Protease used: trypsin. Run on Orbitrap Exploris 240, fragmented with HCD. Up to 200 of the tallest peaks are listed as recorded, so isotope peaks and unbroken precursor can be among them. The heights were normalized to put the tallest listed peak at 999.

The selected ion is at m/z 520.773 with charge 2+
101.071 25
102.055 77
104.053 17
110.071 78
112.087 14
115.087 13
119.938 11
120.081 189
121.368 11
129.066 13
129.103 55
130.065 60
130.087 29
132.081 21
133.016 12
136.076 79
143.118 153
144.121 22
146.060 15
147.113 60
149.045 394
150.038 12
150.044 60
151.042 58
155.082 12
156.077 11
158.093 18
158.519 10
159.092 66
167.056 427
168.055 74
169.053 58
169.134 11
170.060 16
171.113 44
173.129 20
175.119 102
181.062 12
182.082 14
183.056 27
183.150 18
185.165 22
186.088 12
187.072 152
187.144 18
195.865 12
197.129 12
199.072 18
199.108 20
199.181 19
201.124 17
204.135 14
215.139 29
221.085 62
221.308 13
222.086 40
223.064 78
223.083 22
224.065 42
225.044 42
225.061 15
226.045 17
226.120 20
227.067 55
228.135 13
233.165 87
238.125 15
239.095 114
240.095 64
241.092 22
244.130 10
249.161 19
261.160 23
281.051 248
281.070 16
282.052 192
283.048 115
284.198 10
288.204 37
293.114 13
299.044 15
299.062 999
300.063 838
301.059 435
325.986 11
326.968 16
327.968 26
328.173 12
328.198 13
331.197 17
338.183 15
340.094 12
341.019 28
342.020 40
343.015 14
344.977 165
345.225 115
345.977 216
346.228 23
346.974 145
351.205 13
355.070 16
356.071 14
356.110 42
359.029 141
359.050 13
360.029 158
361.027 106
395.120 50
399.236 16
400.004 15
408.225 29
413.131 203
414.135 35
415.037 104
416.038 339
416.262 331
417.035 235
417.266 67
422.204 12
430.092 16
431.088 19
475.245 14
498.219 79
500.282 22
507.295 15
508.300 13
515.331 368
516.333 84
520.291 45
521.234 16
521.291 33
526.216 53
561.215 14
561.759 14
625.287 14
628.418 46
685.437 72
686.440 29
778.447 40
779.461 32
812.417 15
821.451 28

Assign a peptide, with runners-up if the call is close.
#1 [-17.0265]-QDEGLVAGIR (99%)

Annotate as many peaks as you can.
Q immonium = 101.071 | E immonium = 102.055 | R-17 immonium = 112.087 | y1-17 = 158.093 | y1 = 175.119 | a2 = 199.072 | b2 = 227.067 | y2 = 288.204 | y3-17 = 328.198 | y3 = 345.225 | y3+i = 346.228 | b3 = 356.110 | b4-18 = 395.120 | y4-17 = 399.236 | b4 = 413.131 | b4+i = 414.135 | y4 = 416.262 | y4+i = 417.266 | a5 = 498.219 | y5 = 515.331 | y5+i = 516.333 | b5 = 526.216 | b6 = 625.287 | y6 = 628.418 | y7 = 685.437 | y7+i = 686.440

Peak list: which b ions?
b2, b3, b4, b5 and b6.

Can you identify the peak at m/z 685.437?
m/z 685.437, ion y7, the last 7 residues (GLVAGIR), charge 1+.